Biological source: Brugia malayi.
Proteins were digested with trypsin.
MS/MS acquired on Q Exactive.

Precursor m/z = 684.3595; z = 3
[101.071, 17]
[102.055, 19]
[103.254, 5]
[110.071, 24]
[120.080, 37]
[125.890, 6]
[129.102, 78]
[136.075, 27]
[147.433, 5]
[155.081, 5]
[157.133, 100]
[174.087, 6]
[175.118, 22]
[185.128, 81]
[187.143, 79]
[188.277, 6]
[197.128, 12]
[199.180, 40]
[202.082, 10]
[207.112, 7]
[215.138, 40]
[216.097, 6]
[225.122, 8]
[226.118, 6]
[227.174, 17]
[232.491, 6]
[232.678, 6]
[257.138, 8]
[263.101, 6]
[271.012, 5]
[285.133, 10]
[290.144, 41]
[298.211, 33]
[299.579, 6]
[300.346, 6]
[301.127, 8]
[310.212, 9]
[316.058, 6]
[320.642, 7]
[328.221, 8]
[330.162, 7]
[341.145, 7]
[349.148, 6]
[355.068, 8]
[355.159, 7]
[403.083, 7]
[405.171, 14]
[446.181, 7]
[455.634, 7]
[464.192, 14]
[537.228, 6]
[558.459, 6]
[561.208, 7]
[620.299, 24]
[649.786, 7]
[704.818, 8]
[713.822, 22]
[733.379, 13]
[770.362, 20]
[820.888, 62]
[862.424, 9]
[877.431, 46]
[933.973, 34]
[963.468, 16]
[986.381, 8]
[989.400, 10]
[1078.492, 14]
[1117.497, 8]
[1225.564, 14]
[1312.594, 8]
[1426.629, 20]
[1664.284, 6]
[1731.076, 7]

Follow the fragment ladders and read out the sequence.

Neutral precursor mass: 2050.057 Da, from m/z 684.3595 at charge 3+.

y series, read from the C-terminus, beginning at water plus a proton (19.018):
y1 175.118: +156.100 = R
y2 290.144: +115.026 = D
y3 405.171: +115.027 = D
y5 620.299: +215.128 = possibly K + S
y6 733.379: +113.080 = L/I
y7 862.424: +129.045 = E
y8 963.468: +101.044 = T
y9 1078.492: +115.024 = D
y10 1225.564: +147.072 = F
y11 1312.594: +87.030 = S
y12 1426.629: +114.035 = N
Remainder from the last y ion to MH+: 624.43 = a gap, left open

From a start of one proton (1.007), the b ions read from the N-terminal end:
b2 185.128: +184.121 = possibly A + L/I
b3 298.211: +113.083 = L/I

The complement of y 1426.629 lies 327.23 from b 298.211: a gap, left open

Partial sequence: [184.121 Da]L[327.23 Da]NSFDTEL[215.128 Da]DDR. Each L may be isoleucine.

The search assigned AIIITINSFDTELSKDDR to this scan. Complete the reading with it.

184.121 Da is AI, whose residues add up to 184.121.
327.23 Da is ITI, whose residues add up to 327.216.
215.128 Da is SK, whose residues add up to 215.127.
The peptide's calculated mass is 2050.058 Da.

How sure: 99%
Matched peaks:
* 102.055 = imm. E
* 120.080 = imm. F
* 157.133 = a2
* 174.087 = internal NS-CO
* 175.118 = y1
* 185.128 = b2
* 187.143 = internal IT-CO
* 197.128 = internal IT-H2O
* 199.180 = internal II-CO
* 202.082 = internal NS
* 215.138 = internal IT
* 227.174 = internal II
* 263.101 = internal FD
* 290.144 = y2
* 298.211 = b3
* 310.212 = internal IIT-H2O
* 328.221 = internal IIT
* 330.162 = internal ELS
* 349.148 = internal NSF
* 405.171 = y3
* 620.299 = y5
* 704.818 = y12-H2O++
* 713.822 = y12++
* 733.379 = y6
* 770.362 = y13++
* 820.888 = y14++
* 862.424 = y7
* 877.431 = y15++
* 933.973 = y16++
* 963.468 = y8
* 1078.492 = y9
* 1225.564 = y10
* 1312.594 = y11
* 1426.629 = y12